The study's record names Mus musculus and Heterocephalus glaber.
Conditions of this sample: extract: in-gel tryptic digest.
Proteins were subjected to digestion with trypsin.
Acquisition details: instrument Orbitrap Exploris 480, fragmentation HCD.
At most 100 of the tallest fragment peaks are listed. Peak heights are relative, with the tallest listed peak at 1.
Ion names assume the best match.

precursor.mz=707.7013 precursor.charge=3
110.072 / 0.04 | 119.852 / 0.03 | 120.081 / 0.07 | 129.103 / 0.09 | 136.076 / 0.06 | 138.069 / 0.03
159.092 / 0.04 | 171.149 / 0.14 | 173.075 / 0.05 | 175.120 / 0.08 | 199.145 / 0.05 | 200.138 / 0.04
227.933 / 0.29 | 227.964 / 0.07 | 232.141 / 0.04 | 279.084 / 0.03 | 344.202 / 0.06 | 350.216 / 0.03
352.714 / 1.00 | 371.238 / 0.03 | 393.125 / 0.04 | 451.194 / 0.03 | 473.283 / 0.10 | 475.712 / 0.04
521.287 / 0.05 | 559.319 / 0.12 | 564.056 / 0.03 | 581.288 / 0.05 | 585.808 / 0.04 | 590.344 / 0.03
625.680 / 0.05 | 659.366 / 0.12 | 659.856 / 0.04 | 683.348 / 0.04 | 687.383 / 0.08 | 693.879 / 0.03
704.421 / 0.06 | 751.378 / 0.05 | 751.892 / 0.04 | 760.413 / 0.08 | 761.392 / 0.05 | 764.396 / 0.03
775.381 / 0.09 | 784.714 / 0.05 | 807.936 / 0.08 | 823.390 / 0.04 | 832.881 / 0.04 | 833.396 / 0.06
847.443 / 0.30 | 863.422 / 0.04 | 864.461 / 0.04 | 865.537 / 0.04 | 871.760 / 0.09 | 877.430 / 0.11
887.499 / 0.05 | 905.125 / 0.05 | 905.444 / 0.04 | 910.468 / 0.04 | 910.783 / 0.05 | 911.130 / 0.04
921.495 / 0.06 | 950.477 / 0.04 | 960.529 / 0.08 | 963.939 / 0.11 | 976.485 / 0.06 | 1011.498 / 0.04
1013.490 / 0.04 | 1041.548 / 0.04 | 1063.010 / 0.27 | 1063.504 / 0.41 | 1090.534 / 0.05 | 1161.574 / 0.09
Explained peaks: y1 at 175.12, y5 at 473.28, y6 at 659.37, y7 at 760.41, y8 at 847.44, y9 at 960.53, y20²⁺ at 1011.50, b3 at 350.22, b5 at 521.29, b10 at 976.49, b11 at 1090.53, b12 at 1161.57, b12²⁺ at 581.29, y18-H2O²⁺ at 877.43, imm. H at 110.07, imm. W at 159.09
Ranking:
#1 VIHGNPSGVDNAISTWGGALR	0.99
Calculated mass: 2120.0763 Da
Precursor mass error: +2.7 ppm
Share of listed intensity explained: 22%
Backbone bonds with an ion: 11 of 20
Protein: Mevalonate kinase (MVK, G5BDR4)
Location: 195-215